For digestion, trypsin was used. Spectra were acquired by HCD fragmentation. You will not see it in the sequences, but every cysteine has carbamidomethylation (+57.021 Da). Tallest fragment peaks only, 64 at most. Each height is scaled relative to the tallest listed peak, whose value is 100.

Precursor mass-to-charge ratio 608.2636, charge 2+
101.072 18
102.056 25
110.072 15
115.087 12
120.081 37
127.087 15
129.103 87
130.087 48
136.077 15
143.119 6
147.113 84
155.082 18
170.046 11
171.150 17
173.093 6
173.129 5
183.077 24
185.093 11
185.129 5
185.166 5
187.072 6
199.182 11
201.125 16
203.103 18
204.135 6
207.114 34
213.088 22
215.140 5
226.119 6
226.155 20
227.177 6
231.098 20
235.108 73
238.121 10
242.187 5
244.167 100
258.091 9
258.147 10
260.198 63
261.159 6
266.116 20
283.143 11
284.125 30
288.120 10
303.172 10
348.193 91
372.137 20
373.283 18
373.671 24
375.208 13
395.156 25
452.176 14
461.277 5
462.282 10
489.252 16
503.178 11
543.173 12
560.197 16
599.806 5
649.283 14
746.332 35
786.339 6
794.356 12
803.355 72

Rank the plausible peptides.
(-17.03)-QATEGPCNMPK
Confidence: high

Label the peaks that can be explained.
101.07 is immonium Q, 102.06 is immonium E, 129.10 is y1-H2O+, 130.09 is y1-NH3+, 147.11 is y1+, 155.08 is a2+, 183.08 is b2+, 226.16 is y2-H2O+, 244.17 is y2+, 266.12 is b3-H2O+, 284.13 is b3+, 288.12 is internal TEG, 372.14 is internal PCN, 373.67 is y6++, 375.21 is y3+, 395.16 is b4-H2O+, 452.18 is b5-H2O+, 489.25 is y4+, 503.18 is internal PCNM, 649.28 is y5+, 746.33 is y6+, 803.36 is y7+

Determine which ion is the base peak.
Ion y2+ is the peak at m/z 244.167: the last 2 residues (PK), charge 1+.